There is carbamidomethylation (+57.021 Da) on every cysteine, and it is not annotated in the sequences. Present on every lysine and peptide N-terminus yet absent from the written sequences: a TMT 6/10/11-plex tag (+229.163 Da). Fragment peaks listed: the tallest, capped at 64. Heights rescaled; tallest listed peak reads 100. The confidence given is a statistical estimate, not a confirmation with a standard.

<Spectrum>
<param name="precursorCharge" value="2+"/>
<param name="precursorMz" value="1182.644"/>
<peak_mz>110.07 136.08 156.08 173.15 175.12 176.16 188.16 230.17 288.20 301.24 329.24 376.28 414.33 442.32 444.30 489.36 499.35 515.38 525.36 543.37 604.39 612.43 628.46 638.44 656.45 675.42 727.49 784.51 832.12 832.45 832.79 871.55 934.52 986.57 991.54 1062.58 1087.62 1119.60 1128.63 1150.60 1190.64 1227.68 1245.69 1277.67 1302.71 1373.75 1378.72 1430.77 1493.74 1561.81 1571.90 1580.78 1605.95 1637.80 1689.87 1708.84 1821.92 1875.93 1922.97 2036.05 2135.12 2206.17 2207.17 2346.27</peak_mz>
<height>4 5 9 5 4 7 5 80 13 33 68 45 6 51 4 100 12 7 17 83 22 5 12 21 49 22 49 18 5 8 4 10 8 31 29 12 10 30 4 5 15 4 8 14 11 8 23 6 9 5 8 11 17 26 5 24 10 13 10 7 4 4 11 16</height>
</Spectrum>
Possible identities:
  VLTIAGSDTSAGAGMQADLK - almost certain
Modified residues: only the fixed ones
Molecular formula: C95[13C]8H176N24[15N]2O34S
Neutral mass: 2363.273 Da
Residues the ladder does not order: none
Labelled peaks: y1 376.28, y2 489.36, y3 604.39, y4 675.42, y6 934.52, y7 991.54, y8 1062.58, y9 1119.60, y10 1190.64, y11 1277.67, y12 1378.72, y13 1493.74, y14 1580.78, y15 1637.80, y16 1708.84, y17 1821.92, y18 1922.97, y19 2036.05, b1 329.24, b2 442.32, b3 543.37, b4 656.45, b5 727.49, b6 784.51, b7 871.55, b8 986.57, b9 1087.62, b11 1245.69, b12 1302.71, b13 1373.75, b14 1430.77, b15 1561.81, b16 1689.87, b18 1875.93, b3-H2O 525.36, b4-H2O 638.44, b11-H2O 1227.68, a1 301.24, a2 414.33, a3 515.38, a4 628.46, cleaved tag 230.17

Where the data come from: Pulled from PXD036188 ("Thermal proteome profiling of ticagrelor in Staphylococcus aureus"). The analysed material came from Staphylococcus aureus. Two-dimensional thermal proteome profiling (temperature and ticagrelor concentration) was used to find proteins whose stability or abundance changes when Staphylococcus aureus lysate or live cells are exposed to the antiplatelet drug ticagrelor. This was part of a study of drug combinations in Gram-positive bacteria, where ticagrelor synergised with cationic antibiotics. Sample details: tmt mix: ticagrelor doses and temperatures (2D thermal proteome profiling). Digestion was done with trypsin. The mass spectrometer used for acquisition was Q Exactive.